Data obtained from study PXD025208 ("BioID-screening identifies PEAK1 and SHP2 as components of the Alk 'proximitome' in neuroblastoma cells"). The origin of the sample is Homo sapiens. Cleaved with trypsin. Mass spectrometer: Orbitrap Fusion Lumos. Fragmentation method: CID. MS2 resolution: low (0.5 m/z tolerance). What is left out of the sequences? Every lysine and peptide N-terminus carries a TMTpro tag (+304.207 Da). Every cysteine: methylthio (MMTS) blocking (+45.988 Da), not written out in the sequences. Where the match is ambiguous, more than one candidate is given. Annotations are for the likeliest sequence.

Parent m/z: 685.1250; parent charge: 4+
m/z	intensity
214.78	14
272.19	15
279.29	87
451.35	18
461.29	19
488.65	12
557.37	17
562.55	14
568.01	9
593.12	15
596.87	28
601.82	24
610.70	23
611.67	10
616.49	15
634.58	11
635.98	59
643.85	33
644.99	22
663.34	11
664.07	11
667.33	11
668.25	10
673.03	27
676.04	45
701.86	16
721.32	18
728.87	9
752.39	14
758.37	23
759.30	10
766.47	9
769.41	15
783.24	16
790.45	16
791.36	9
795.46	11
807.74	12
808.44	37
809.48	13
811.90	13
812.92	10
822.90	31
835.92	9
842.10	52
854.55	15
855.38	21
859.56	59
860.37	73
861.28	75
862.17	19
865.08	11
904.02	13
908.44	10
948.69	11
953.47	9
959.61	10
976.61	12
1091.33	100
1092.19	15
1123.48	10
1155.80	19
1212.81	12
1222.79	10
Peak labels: 214.78 [y3++] | 272.19 [y2+] | 279.29 [y4++] | 557.37 [y4+] | 701.86 [y9++] | 721.32 [b4+] | 752.39 [y6-NH3+] | 758.37 [y10++] | 769.41 [y6+] | 790.45 [b5-H2O+] | 791.36 [b5-H2O+ isotope] | 808.44 [b5+] | 809.48 [b5+ isotope] | 822.90 [b16+++] | 855.38 [b17+++] | 1091.33 [b14++] | 1123.48 [b7+] | 1155.80 [b15++] | 1222.79 [b8+]
Rank 1: SLSESWEVINSKPDERPR (99%)
Formula: C107[13C]14H195N29[15N]4O38 | Calculated monoisotopic mass: 2736.4692 Da | Error: +0.6 ppm | Explained intensity: 34% | Bonds covered: 10 of 17 | Protein: Reticulophagy regulator 1 (RETREG1, Q9H6L5) | Location: 149-166 | Residues whose order the peaks leave open: S1-E4, W6-E7, N10-K12, P13-D14